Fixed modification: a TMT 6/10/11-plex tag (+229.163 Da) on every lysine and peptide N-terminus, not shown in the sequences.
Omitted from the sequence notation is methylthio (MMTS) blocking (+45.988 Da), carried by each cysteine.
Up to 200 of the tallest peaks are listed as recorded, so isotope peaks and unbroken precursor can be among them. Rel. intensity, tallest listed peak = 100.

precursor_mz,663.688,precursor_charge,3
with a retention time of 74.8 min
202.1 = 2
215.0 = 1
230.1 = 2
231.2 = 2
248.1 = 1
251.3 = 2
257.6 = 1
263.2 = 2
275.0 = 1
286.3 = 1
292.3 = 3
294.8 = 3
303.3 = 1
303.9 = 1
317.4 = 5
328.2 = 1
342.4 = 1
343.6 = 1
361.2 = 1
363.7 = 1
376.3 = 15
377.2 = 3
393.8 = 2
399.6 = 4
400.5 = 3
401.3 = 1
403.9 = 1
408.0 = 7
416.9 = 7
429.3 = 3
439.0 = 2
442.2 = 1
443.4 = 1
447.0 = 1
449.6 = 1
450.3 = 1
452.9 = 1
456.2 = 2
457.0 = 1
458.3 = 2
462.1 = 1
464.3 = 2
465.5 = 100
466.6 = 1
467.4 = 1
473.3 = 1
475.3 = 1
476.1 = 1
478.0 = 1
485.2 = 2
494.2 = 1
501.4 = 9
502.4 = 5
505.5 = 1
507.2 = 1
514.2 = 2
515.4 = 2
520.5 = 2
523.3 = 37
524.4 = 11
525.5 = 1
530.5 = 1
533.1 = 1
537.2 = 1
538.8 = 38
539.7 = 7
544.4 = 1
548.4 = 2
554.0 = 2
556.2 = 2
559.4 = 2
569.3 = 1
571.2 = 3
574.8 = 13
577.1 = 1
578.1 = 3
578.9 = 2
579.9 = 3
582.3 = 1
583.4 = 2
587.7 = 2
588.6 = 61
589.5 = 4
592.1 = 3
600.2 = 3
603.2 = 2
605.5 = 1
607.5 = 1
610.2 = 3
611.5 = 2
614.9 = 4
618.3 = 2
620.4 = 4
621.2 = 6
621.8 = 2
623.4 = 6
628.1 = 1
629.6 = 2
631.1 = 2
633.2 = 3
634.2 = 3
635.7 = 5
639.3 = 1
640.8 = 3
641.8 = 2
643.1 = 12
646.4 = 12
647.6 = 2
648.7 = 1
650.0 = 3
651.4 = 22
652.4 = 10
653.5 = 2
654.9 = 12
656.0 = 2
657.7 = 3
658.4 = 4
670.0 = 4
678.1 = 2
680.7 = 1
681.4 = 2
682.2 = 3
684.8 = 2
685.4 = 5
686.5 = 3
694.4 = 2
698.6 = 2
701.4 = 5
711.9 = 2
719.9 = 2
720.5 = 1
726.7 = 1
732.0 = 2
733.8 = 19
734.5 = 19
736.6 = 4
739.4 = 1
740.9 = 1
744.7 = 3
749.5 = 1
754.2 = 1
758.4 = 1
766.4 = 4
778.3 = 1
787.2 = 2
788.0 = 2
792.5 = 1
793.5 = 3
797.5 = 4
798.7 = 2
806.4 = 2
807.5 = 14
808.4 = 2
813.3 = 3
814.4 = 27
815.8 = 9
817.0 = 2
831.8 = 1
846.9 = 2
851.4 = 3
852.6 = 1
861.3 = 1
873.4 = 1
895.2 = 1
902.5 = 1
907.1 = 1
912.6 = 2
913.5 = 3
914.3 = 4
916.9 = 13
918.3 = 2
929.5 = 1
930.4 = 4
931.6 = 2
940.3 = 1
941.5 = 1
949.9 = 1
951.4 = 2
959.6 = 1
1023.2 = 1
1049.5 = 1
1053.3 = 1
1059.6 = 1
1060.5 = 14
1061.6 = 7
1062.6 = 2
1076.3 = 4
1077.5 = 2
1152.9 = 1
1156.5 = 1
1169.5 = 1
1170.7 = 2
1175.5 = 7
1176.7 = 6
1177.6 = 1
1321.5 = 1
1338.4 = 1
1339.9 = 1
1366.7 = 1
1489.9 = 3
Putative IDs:
1) RDSPEDFVYQFK, 99%
Modified residues: only the fixed ones; Elemental formula: C86[13C]8H139N19[15N]2O26; Bonds covered: 8 of 11; Protein's organism: Homo sapiens; Observed mass: 1988.042 Da; Cleavage: one end was not made by the enzyme
Fragment assignments: y1 (376.3); y2 (523.3); y3 (651.4); y5 (913.5); y6 (1060.5); y9(2+) (701.4); b2 (501.4); b4 (685.4); b6(2+) (465.5); b7(2+) (538.8); b9(2+) (670.0); b10(2+) (733.8); b11(2+) (807.5); y7(2+) or b8(2+) (588.6); y4 or b5 (814.4); y1 isotope (377.2); y2 isotope (524.4); y3 isotope (652.4); y6 isotope (1061.6)

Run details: The sample derives from Homo sapiens. Proteins were cut into peptides with trypsin. Instrument and fragmentation method: Orbitrap Fusion Lumos, CID. Fragment masses are of low resolution, good to about 0.5 m/z.